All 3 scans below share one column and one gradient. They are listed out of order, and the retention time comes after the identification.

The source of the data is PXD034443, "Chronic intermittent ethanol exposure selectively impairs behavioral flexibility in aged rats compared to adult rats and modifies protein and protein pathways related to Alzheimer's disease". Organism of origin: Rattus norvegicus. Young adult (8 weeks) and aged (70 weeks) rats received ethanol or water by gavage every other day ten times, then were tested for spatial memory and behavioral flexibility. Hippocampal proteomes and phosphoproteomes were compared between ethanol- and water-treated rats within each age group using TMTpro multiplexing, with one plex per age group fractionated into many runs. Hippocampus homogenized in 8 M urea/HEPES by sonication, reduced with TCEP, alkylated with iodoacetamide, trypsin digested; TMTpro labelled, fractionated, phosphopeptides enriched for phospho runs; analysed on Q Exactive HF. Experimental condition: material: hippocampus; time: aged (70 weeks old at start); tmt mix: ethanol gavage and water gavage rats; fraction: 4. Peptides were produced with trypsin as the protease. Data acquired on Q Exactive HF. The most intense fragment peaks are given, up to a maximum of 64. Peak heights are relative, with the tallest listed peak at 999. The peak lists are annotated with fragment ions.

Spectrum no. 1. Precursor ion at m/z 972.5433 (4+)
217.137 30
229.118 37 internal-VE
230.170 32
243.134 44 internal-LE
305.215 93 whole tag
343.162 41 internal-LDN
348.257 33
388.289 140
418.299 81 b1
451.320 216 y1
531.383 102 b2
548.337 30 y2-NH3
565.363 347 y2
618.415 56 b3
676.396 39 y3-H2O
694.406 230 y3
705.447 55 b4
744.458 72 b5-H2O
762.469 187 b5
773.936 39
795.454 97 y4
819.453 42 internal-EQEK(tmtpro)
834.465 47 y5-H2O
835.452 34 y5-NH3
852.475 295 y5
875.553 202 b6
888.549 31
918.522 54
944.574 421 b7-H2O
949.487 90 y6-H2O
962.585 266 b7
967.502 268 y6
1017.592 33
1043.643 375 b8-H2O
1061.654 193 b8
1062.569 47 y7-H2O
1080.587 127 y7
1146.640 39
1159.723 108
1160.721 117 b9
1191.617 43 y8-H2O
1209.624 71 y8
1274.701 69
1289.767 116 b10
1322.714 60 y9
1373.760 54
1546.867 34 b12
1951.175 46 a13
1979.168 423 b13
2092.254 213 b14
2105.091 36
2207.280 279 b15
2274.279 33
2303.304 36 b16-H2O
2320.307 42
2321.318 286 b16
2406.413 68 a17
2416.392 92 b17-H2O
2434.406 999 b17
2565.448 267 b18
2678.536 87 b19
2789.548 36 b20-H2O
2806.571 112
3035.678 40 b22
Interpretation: (tmtpro)-LISSGLSVVEQEK(tmtpro)LDNLMLELDGTENK(tmtpro)
Confidence: 0.99
Elution time: 100.6 minutes

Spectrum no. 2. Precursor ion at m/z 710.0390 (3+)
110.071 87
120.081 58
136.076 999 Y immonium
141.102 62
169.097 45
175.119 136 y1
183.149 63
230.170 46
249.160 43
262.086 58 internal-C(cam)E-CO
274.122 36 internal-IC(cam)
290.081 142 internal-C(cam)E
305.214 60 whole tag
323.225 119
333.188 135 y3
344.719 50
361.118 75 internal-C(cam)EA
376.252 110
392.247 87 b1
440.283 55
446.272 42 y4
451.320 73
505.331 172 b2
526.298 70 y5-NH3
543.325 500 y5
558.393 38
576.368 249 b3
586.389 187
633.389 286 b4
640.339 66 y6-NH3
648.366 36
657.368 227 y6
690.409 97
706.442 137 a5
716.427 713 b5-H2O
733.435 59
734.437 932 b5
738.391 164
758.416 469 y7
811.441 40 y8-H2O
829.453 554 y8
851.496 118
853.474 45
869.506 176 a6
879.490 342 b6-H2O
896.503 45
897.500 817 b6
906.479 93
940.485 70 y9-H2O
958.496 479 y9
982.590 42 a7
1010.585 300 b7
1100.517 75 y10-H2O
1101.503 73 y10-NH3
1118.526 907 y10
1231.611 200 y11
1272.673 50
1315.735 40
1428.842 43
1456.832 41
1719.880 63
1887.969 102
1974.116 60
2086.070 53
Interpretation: (tmtpro)-SLAGTYIC(cam)EATNPIGTR
Confidence: 0.99
Elution time: 72.0 minutes

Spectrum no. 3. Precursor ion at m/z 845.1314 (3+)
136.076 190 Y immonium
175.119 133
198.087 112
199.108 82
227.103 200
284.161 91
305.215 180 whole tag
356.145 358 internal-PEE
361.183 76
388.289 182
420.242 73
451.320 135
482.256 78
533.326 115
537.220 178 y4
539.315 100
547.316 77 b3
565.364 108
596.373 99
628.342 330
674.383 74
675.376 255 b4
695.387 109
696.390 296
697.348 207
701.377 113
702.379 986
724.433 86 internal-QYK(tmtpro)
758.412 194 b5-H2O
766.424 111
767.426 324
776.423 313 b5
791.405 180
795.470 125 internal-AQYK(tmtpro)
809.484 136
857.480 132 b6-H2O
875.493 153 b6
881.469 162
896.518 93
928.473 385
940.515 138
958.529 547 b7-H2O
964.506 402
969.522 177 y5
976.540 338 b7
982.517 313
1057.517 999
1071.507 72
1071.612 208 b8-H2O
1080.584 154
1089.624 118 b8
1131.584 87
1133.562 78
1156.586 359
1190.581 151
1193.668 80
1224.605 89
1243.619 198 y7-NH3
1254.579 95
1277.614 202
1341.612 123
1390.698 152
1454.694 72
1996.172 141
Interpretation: (tmtpro)-NAGQTVTIIAQYK(tmtpro)PEEY
Confidence: 0.99
Elution time: 78.1 minutes